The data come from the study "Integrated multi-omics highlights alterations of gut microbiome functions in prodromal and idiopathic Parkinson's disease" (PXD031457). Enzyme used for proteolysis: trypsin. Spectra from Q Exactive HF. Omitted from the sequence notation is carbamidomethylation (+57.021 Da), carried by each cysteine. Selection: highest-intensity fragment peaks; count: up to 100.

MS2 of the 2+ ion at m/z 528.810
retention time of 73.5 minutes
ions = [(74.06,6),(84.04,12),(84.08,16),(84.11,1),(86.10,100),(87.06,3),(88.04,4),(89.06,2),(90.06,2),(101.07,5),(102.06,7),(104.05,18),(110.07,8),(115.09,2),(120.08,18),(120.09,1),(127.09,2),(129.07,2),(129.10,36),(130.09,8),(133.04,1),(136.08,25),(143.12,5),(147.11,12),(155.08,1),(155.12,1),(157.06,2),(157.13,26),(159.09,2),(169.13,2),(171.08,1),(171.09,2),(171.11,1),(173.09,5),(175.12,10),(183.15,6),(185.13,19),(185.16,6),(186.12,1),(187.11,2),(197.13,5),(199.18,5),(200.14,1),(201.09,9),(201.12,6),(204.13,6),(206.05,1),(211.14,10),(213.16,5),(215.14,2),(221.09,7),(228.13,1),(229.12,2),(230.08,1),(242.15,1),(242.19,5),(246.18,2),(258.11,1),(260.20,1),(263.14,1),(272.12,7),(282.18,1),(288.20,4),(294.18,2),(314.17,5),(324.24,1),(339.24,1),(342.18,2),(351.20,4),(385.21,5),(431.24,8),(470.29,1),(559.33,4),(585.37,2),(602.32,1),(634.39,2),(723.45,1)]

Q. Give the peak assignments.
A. y1 +A = 90.06 | y2 +M = 221.09 | y4 +PI = 431.24 | y5 +K = 559.33 | b2 +LA = 185.13 | b3 +E = 314.17 | b4 +A = 385.21 | b7 +LKP = 723.45 | a2 = 157.13 | internal AEA = 272.12 | internal LKP = 339.24 | internal PIM = 342.18 | internal KPIM = 470.29 | Imm-E-H2O = 84.04 | Imm-K-NH3 = 84.08 | Imm-L/I = 86.10 | Imm-E = 102.06 | Imm-M = 104.05

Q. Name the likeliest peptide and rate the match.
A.
  LAEALKPIMA (firm, 99%)